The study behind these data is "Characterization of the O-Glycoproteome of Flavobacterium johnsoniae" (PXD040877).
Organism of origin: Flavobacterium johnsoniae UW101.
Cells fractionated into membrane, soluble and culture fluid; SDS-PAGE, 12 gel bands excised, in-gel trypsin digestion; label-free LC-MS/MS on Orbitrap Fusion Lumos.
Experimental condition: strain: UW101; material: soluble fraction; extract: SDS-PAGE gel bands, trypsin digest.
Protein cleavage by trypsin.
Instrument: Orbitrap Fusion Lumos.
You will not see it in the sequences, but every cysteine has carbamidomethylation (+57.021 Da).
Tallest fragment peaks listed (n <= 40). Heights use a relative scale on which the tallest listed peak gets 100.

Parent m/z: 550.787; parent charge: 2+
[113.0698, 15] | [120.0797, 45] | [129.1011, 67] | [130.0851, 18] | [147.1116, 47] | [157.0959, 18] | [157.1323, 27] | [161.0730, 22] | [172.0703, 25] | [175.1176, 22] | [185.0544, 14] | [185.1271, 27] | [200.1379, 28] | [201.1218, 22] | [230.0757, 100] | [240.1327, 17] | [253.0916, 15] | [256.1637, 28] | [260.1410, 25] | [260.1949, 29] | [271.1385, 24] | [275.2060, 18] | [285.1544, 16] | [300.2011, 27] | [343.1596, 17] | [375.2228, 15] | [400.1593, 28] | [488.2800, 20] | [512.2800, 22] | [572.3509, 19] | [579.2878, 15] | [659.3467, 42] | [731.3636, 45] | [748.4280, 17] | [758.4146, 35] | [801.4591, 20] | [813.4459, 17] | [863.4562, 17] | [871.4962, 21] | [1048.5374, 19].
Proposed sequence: NN(+0.98)LVFHDIK
Est. probability: 70%
Other candidates: N(+0.98)NLVFHDIK (30%)
The peaks do not settle the modification site.
Protein's organism: Flavobacterium johnsoniae
Assignments for the first candidate: {"120.0797": "imm F", "129.1011": "y1-H2O", "130.0851": "y1-NH3", "147.1116": "y1", "230.0757": "b2", "260.1949": "y2", "343.1596": "b3", "375.2228": "y3", "400.1593": "int(FHD)", "512.2800": "y4", "659.3467": "y5", "758.4146": "y6", "871.4962": "y7"}